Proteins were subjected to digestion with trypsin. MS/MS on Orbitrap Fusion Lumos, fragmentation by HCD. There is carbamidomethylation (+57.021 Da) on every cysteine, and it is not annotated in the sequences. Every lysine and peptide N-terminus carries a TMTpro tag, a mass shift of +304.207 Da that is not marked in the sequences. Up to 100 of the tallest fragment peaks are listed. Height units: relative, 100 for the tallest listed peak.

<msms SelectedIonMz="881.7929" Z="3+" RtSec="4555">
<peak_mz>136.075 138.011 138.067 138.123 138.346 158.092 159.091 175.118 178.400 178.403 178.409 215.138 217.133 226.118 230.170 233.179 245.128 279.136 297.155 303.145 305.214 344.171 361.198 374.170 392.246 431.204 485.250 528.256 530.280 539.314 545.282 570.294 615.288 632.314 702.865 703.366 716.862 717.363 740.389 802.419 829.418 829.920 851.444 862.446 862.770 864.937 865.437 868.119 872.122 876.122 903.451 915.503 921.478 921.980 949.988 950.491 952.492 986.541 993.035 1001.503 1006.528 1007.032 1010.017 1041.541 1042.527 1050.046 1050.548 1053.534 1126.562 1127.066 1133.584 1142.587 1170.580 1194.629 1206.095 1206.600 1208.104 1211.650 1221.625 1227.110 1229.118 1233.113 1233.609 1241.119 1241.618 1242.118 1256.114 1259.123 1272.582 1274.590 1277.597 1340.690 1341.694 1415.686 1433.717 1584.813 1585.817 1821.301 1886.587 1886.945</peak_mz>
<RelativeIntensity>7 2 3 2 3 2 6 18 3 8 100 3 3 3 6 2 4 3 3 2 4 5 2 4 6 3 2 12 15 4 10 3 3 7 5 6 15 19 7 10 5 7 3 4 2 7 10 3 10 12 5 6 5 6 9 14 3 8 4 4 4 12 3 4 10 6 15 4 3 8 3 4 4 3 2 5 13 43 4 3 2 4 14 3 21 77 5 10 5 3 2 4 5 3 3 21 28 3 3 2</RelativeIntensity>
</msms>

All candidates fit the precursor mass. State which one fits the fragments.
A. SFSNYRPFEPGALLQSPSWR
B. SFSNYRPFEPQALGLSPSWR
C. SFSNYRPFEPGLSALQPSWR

B, which is SFSNYRPFEPQALGLSPSWR.

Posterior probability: 0.99
Interpreted peaks: {"y1+": 175.118, "y2+": 361.198, "y4+": 545.282, "y5+": 632.314, "y7+": 802.419, "y8+": 915.503, "y9+": 986.541, "y11+": 1211.650, "y12+": 1340.690, "y14+": 1584.813, "y16++": 952.492, "y19++": 1126.562, "b1+": 392.246, "b2+": 539.314, "b4+": 740.389, "b5+": 903.451, "b6++": 530.280, "b9++": 716.862, "b11++": 829.418, "b12++": 864.937, "b13++": 921.478, "b14++": 949.988, "b15++": 1006.528, "b16++": 1050.046, "y1-NH3+": 158.092, "y2-NH3+": 344.171, "y3-NH3+": 431.204, "y4-NH3+": 528.256, "y5-NH3+": 615.288, "y11-NH3+": 1194.629, "y15-NH3++": 862.446, "y16-NH3+": 1886.945, "b6-H2O+": 1041.541, "b6-NH3+": 1042.527, "b7-NH3++": 570.294, "b9-NH3+": 1415.686, "b18-NH3++": 1133.584, "precursor-NH3+++": 876.122, "PQA internal": 297.155, "PFE internal": 374.170, "imm(Y)": 136.075, "imm(W)": 159.091, "intact tag": 305.214, "b9++ 13C": 717.363, "b11++ 13C": 829.920, "b12++ 13C": 865.437, "b13++ 13C": 921.980, "b14++ 13C": 950.491, "y19++ 13C": 1127.066, "y12+ 13C": 1341.694, "y14+ 13C": 1585.817}